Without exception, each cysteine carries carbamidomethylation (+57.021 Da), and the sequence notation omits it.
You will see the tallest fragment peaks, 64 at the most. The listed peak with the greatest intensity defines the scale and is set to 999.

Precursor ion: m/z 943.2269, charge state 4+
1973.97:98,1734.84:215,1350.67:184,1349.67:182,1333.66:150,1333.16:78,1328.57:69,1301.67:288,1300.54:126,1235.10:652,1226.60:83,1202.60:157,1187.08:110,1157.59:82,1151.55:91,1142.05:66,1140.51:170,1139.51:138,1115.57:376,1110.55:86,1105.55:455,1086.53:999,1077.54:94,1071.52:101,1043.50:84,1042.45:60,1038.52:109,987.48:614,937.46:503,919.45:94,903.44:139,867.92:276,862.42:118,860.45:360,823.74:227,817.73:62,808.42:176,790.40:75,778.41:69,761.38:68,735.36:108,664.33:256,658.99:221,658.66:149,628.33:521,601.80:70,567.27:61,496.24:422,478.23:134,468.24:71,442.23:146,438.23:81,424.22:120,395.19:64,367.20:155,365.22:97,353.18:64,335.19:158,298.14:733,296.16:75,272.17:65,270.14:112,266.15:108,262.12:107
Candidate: SPVSAPPTAEPAPVPAEPTPAAPEENRPFSWASVTSK (confidence 90%)
Theoretical neutral mass: 3768.8635 Da
Precursor mass error: +4.0 ppm
Matched intensity: 68%
Cleavages seen: 12 of 36
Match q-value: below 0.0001
Source protein: GTPase activating protein (SH3 domain) binding protein 1 (G3BP1, A0A671US19)
Residues: 236-272
Species: Sparus aurata
Fragment ions:
mz,ion
266.15,b_3-H2O
270.14,PTA internal
296.16,PPT internal
298.14,AEP internal
335.19,y_3
353.18,b_4-H2O
365.22,PAPV internal
367.20,APPT internal
395.19,EPAP internal
424.22,b_5-H2O
438.23,PTPAA internal
442.23,b_5
496.24,PPTAE internal
567.27,PTAEPA internal
658.66,y_18³⁺
658.99,y_18³⁺ M+1
761.38,y_7-NH3
778.41,y_7
790.40,b_9-H2O
808.42,b_9
823.74,y_23³⁺
867.92,y_15²⁺
903.44,y_16²⁺
919.45,b_10-H2O
937.46,b_10
987.48,y_18²⁺
1077.54,y_20-H2O²⁺
1086.53,y_20²⁺
1105.55,b_12
1142.05,y_21-H2O²⁺
1202.60,b_13
1226.60,y_23-NH3²⁺
1235.10,y_23²⁺
1301.67,b_14
1333.16,y_25²⁺
1333.66,y_25²⁺ M+1
1734.84,y_15
1973.97,y_18

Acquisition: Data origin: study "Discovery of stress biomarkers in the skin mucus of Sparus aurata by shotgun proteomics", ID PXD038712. The biological material was derived from Sparus aurata. Sample details: material: skin mucus; treatment: hypoxia. Proteolysis: trypsin. Acquisition was done on Q Exactive.